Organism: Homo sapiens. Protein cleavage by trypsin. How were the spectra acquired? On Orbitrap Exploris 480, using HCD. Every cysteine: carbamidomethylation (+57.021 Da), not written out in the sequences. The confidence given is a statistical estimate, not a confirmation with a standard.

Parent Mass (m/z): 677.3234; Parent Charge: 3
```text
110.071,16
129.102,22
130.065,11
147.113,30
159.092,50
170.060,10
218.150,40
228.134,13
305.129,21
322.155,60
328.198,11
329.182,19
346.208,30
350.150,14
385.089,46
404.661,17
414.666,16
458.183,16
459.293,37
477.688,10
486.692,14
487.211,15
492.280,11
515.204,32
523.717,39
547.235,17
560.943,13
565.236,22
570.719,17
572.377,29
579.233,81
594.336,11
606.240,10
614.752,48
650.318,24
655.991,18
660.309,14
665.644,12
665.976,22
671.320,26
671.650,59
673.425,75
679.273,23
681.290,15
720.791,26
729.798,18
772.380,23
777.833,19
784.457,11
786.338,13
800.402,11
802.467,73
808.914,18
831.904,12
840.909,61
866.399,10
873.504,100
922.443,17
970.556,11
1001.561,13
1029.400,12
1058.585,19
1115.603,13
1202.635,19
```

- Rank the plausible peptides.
  WYHGHM[Oxidation]SGGQAETLLQAK
Confidence: 99%

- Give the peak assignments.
  873.504 is y_8, 579.233 is b_10++, 673.425 is y_6, 802.467 is y_7, 840.909 is y_16++, 322.155 is a_2, 671.650 is precursor-NH3+++, 159.092 is W immonium, 614.752 is b_11++, 218.150 is y_2, 459.293 is y_4, 515.204 is b_9++, 346.208 is y_3, 147.113 is y_1, 572.377 is y_5, 671.320 is precursor-H2O+++, 720.791 is b_13-H2O++, 772.380 is y_15++, 679.273 is b_12++, 129.102 is y_1-H2O, 1202.635 is y_12, 329.182 is y_3-NH3, 1058.585 is y_10, 808.914 is y_16-CH4SO++, 729.798 is b_13++, 655.991 is precursor-CH4SO+++, 922.443 is y_17++, 570.719 is b_10-NH3++, 110.071 is H immonium, 414.666 is b_6++, 458.183 is b_7++, 487.211 is b_3, 681.290 is b_5, 350.150 is b_2, 486.692 is b_8++, 1115.603 is y_11, 560.943 is y_16+++, 786.338 is b_14++, 1001.561 is y_9, 1029.400 is b_9, 831.904 is y_16-H2O++, 784.457 is y_7-H2O, 492.280 is y_9-H2O++, 328.198 is y_3-H2O, 477.688 is b_8-H2O++, 606.240 is b_11-NH3++